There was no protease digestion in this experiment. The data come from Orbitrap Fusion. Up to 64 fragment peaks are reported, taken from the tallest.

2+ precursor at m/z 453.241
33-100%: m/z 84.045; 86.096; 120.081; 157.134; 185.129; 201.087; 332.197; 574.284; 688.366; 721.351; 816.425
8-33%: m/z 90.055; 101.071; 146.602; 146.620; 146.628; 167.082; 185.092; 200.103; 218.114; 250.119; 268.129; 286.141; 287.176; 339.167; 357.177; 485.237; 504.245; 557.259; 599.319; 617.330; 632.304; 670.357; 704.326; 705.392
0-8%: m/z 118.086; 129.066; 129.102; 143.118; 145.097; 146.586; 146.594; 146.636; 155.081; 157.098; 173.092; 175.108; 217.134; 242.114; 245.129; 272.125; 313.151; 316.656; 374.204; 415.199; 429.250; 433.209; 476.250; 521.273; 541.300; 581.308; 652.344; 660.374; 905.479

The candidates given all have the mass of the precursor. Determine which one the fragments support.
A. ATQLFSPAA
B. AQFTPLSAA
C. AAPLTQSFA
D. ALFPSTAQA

Answer: D
Matched b and y ions per candidate: 3 for A, 3 for B, 2 for C and 10 for D.

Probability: 0.99
Ions assigned: immonium Q-NH3 = 84.045, immonium L/I = 86.096, y1 = 90.055, immonium Q = 101.071, immonium F = 120.081, TA-CO internal = 145.097, TA-H2O internal = 155.081, PS-CO internal = 157.098, a2 = 157.134, PS-H2O internal = 167.082, TA internal = 173.092, PS internal = 185.092, b2 = 185.129, y2-H2O = 200.103, y2-NH3 = 201.087, FP-CO internal = 217.134, y2 = 218.114, FP internal = 245.129, PST-H2O internal = 268.129, y3-NH3 = 272.125, PST internal = 286.141, b3 = 332.197, PSTA internal = 357.177, b4 = 429.250, FPST internal = 433.209, PSTAQ internal = 485.237, y6-NH3 = 557.259, y6 = 574.284, b6-H2O = 599.319, b6 = 617.330, a7 = 660.374, b7-H2O = 670.357, b7 = 688.366, y7-NH3 = 704.326, y7 = 721.351, b8 = 816.425, precursor = 905.479